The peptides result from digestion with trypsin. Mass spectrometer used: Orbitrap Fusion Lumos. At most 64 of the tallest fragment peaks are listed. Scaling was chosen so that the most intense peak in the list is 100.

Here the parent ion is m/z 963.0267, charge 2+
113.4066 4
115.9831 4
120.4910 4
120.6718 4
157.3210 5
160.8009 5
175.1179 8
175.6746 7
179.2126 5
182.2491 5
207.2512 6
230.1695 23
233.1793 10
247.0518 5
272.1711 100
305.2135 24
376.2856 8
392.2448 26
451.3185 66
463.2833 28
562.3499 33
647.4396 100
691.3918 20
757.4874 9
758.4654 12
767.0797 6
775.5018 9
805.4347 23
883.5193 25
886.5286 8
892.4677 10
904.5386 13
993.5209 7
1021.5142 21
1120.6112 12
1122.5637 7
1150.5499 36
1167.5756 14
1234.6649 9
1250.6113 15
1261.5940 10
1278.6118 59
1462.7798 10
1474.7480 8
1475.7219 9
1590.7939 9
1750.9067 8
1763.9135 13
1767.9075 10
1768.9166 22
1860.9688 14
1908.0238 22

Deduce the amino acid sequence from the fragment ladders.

With m/z 963.0267 and charge 2+, the precursor has a neutral mass of 1924.039 Da.

y series (read from the C-terminus; start 19.018, water plus a proton):
y1 451.3185: +432.3007 = K(+304.21)
y3 647.4396: +196.1211 = a gap that fits P + V (order open)
y4 775.5018: +128.0622 = Q
y5 904.5386: +129.0368 = E
y7 1120.6112: +216.0726 = a gap that fits D + T, or E + S (order open)
y8 1234.6649: +114.0537 = N
y10 1462.7798: +228.1149 = a gap that fits D + L/I, or E + V (order open)
MH+ exceeds the last y ion by 462.27, corresponding to a gap that fits A + S, or G + T, after taking off the terminal +304.21 (order open)

b series, N-terminal end first, starting from the mass of a proton (1.007):
b1 392.2448: +391.2375 = S with the terminal +304.21
b2 463.2833: +71.0385 = A
b3 562.3499: +99.0666 = V
b4 691.3918: +129.0419 = E
b5 805.4347: +114.0429 = N
b6 892.4677: +87.0330 = S
b7 1021.5142: +129.0465 = E
b8 1150.5499: +129.0357 = E
b9 1278.6118: +128.0619 = Q
b11 1474.7480: +196.1362 = a gap that fits P + V (order open)
Between the last b ion and the whole peptide (MH+ - H2O): 432.29 = K(+304.21)

These steps get as far as [TMTpro]-SAVENSEEQ<196.1362>K[TMTpro], leaving the gaps open.

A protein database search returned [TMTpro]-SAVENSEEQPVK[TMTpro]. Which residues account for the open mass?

196.1362: PV, 196.121 by calculation
Peptide mass: 1924.040 Da (calculated).

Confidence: high, 99%
Marked peaks: {"305.2135": "whole tag", "392.2448": "b(1)", "451.3185": "y(1)", "463.2833": "b(2)", "562.3499": "b(3)", "647.4396": "y(3)", "691.3918": "b(4)", "757.4874": "y(4)-18", "758.4654": "y(4)-17", "775.5018": "y(4)", "805.4347": "b(5)", "886.5286": "y(5)-18", "892.4677": "b(6)", "904.5386": "y(5)", "993.5209": "a(7)", "1021.5142": "b(7)", "1120.6112": "y(7)", "1122.5637": "a(8)", "1150.5499": "b(8)", "1234.6649": "y(8)", "1250.6113": "a(9)", "1261.5940": "b(9)-17", "1278.6118": "b(9)", "1462.7798": "y(10)", "1474.7480": "b(11)"}